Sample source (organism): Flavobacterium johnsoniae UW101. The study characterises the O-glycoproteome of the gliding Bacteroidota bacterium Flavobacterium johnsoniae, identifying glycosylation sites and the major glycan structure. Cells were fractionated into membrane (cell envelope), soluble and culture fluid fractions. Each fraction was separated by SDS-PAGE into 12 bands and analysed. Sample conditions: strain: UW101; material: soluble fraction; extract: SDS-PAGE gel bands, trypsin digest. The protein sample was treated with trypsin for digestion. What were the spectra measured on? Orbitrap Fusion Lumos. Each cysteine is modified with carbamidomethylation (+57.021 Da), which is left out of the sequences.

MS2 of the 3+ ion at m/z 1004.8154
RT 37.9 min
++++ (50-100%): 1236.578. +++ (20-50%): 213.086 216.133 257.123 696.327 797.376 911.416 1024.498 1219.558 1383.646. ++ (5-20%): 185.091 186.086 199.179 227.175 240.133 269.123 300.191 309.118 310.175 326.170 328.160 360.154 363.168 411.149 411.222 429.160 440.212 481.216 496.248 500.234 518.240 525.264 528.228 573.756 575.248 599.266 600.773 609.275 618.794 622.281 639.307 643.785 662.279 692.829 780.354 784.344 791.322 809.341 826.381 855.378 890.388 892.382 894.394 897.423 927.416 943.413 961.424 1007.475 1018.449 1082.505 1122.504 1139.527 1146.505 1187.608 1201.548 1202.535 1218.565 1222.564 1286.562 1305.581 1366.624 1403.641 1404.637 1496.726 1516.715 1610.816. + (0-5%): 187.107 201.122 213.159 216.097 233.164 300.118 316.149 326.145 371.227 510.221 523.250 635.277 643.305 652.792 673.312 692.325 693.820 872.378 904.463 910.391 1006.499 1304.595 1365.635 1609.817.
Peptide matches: {"SKM(ox)PDSEVAGQASVLIFPDLNTGNNTYK": "99%"}
Modifications: oxidation on M3
Calculated mass: 3011.4546 Da
Precursor error: -10.0 ppm
Explained intensity: 82%
Protein's organism: Flavobacterium johnsoniae
Order not fixed by the main ion series: S1-K2, P4-D5, Y27-K28
Annotated peaks:
310.18  y2
411.22  y3
525.26  y4
639.31  y5
696.33  y6
797.38  y7
911.42  y8
1024.50  y9
1139.53  y10
1236.58  y11
618.79  y11^2+
1383.65  y12
692.33  y12^2+
1496.73  y13
1609.82  y14
216.13  b2
363.17  b3
575.25  b5
662.28  b6
791.32  b7
890.39  b8
961.42  b9
481.22  b9^2+
1018.45  b10
1146.51  b11
573.76  b11^2+
609.28  b12^2+
652.79  b13^2+
1403.64  b14
1516.72  b15
622.28  y5-NH3
780.35  y7-NH3
894.39  y8-NH3
1006.50  y9-H2O
1007.48  y9-NH3
1122.50  y10-NH3
1218.57  y11-H2O
1219.56  y11-NH3
1365.64  y12-H2O
1366.62  y12-NH3
872.38  b8-H2O
897.42  b9-CH4SO
943.41  b9-H2O
1082.51  b11-CH4SO
1286.56  b13-H2O
643.79  b13-H2O^2+
185.09  int PD-CO
186.09  int GQ
187.11  int SV
199.18  int LI-CO
213.09  int PD
213.16  int VL
216.10  int NT
227.18  int LI
257.12  int AGQ
300.12  int PDS
300.19  int SVL
316.15  int SEV
326.17  int PDL
328.16  int AGQA
360.15  int FPD
371.23  int ASVL
429.16  int PDSE
440.21  int PDLN
528.23  int PDSEV
599.27  int PDSEVA
692.83  y12^2+ iso1
1404.64  b14 iso1
1610.82  y14 iso1